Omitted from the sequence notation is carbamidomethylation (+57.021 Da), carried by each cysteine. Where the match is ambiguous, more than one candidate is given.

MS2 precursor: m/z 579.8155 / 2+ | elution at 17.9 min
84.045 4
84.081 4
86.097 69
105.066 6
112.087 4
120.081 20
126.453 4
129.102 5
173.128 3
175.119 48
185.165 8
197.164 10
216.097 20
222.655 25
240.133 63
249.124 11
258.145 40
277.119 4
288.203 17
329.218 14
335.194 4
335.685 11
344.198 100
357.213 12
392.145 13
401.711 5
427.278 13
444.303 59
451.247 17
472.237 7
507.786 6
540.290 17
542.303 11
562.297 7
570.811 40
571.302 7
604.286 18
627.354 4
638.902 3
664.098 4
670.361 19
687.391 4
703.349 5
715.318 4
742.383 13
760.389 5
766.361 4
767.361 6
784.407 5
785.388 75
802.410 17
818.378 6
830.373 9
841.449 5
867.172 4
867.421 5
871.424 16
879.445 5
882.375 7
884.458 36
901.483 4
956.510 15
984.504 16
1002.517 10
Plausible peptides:
1. GSLVDQDRLR (99%)
Mods: none | Matched intensity: 74% | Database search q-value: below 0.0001 | Source protein: Alanine--tRNA ligase (ALA1, A0A8S8ZG11) | Organism: Sordaria macrospora | Precursor neutral mass: 1157.616 Da | Order taken from the database: G1-S2, Q6-D7
Fragment ions: 344.198 [y5++] | 785.388 [y6-NH3] | 86.097 [imm L/I] | 240.133 [b3-H2O] | 444.303 [y3] | 175.119 [y1] | 570.811 [precursor-H2O++] | 258.145 [b3] | 884.458 [y7-NH3] | 670.361 [y5-NH3] | 802.410 [y6] | 288.203 [y2] | 451.247 [y7++] | 984.504 [b9] | 871.424 [b8] | 956.510 [a9] | 329.218 [a4] | 427.278 [y3-NH3] | 357.213 [b4] | 542.303 [y4-NH3] | 335.685 [y5-NH3++] | 571.302 [precursor-NH3++] | 472.237 [b5] | 507.786 [y8++] | 401.711 [y6++] | 784.407 [y6-H2O] | 901.483 [y7] | 715.318 [b7] | 112.087 [imm R-NH3] | 335.194 [y5-H2O++] | 687.391 [y5] | 84.045 [imm Q-NH3]

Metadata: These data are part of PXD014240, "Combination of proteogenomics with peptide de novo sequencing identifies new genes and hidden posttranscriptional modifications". The sample originates from Sordaria macrospora. Sample details: strain: R19027 (wild type); genotype: wild type; genome: PRJNA391581; material: mycelium; time: 7 days; medium: BMM liquid medium; method: trypsin digestion, pH 8. Protein cleavage by trypsin.